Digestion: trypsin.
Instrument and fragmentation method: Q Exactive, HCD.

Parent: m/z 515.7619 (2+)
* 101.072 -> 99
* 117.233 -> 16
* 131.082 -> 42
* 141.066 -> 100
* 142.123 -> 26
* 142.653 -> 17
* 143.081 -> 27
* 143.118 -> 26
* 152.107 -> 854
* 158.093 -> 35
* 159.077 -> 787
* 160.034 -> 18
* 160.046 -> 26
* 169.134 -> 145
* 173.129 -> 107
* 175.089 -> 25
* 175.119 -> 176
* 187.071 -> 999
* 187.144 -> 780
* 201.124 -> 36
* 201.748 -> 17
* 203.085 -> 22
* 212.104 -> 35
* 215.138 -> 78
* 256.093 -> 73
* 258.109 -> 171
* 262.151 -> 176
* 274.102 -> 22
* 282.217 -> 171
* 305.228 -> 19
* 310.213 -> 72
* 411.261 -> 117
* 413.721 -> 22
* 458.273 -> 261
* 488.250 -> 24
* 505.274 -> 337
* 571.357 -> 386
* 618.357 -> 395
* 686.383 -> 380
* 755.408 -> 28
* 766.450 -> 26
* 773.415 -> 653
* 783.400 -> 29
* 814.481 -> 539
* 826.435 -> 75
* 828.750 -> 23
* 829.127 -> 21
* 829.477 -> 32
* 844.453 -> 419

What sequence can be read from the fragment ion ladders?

Precursor at m/z 515.7619 and 2+, hence neutral mass 1029.509 Da.

y ladder, read from the C-terminal end, beginning with water plus a proton (19.018):
y1 175.119: +156.101 = R
y2 262.151: +87.032 = S
y? 458.273: +196.122 = possibly P + V
y? 571.357: +113.084 = L/I
y? 686.383: +115.026 = D
y? 773.415: +87.032 = S
y? 844.453: +71.038 = A
From the last y ion to the intact peptide (MH+): 186.06 = possibly W, or A + D, or E + G

b ions: N-terminus first, starting mass one proton (1.007):
b? 187.071: +186.064 = possibly W, or A + D, or E + G
b? 258.109: +71.038 = A

What the steps support is <gap 186.064>ASDL<gap 196.122>SR; they leave the rest open. L = Leu or Ile.

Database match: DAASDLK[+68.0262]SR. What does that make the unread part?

186.064: DA, 186.064 by calculation
196.122: K[+68.0262], 196.121 by calculation
Calculated mass 1029.509 Da; observed 1029.509 Da.

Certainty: probable
Fragment matches: y1+ 175.12; y2+ 262.15; y3+ 458.27; y4+ 571.36; y5+ 686.38; y6+ 773.42; y7+ 844.45; b2+ 187.07; b3+ 258.11; y1-NH3+ 158.09; y6-H2O+ 755.41; y7-H2O+ 826.44; y7-H2O++ 413.72; a2+ 159.08; int. AA 143.08; int. ASD-H2O 256.09; int. ASD 274.10; int. LK[+68.0262]-CO 282.22; int. LK[+68.0262] 310.21